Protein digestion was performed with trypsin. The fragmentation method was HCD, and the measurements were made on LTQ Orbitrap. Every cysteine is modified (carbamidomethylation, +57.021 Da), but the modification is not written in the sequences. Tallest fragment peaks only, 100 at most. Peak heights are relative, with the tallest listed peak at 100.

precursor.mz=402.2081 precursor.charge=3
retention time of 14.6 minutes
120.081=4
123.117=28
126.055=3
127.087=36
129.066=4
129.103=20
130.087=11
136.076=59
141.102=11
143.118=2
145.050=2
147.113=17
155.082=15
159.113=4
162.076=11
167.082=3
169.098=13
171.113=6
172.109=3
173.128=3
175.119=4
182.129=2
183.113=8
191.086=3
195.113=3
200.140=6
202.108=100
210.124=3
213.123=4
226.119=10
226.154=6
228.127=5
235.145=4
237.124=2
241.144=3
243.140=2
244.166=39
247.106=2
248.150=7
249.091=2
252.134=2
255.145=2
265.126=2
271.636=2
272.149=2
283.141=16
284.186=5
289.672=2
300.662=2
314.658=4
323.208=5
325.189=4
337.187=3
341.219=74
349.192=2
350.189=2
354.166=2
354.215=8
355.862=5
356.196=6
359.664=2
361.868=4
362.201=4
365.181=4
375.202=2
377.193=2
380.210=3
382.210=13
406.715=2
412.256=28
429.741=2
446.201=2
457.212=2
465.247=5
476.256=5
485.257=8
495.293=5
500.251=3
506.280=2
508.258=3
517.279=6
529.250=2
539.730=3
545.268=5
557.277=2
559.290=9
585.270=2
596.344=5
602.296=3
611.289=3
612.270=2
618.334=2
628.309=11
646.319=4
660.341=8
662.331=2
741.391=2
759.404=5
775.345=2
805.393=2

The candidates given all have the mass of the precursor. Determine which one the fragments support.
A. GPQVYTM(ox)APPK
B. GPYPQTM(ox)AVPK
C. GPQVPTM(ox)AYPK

A, sequence GPQVYTM(ox)APPK. Matching the b and y ions to the spectrum gives 12 for A, 3 for B and 5 for C.

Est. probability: 0.99
Peak annotations:
- y3, 341.219
- immonium Y, 136.076
- y2, 244.166
- a2, 127.087
- y4, 412.256
- y1-H2O, 129.103
- y1, 147.113
- b3, 283.141
- b2, 155.082
- b4, 382.210
- internal-AP, 169.098
- internal-AP-CO, 141.102
- b6-H2O, 628.309
- y1-NH3, 130.087
- internal-PQ, 226.119
- y5, 559.290
- y6, 660.341
- a4, 354.215
- y2-H2O, 226.154
- a5, 517.279
- y3++, 171.113
- b5, 545.268
- y6-CH4SO, 596.344
- y3-H2O, 323.208
- y7-CH4SO, 759.404
- y5-CH4SO, 495.293
- b6, 646.319
- internal-PQV, 325.189
- b4-NH3, 365.181
- internal-PP, 195.113
- y7-H2O, 805.393
- internal-TM(ox), 249.091
- y5-NH3++, 271.636
- a3, 255.145
- b7-H2O, 775.345